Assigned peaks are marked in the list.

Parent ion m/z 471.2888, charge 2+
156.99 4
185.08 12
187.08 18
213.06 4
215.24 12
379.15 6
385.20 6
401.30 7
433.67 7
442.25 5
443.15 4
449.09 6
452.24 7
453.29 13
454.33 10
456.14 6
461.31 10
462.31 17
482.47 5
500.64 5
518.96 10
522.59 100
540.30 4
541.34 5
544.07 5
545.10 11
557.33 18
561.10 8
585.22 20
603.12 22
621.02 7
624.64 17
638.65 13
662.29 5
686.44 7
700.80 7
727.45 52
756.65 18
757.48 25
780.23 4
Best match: no reliable match
Measured neutral mass: 940.563 Da

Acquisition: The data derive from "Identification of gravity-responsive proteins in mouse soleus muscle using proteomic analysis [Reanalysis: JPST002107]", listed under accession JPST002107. Biological source: Mus musculus. Protein cleavage by trypsin. Mass spectrometer LTQ Orbitrap Elite, fragmentation CID. MS2 resolution: low (0.5 m/z tolerance).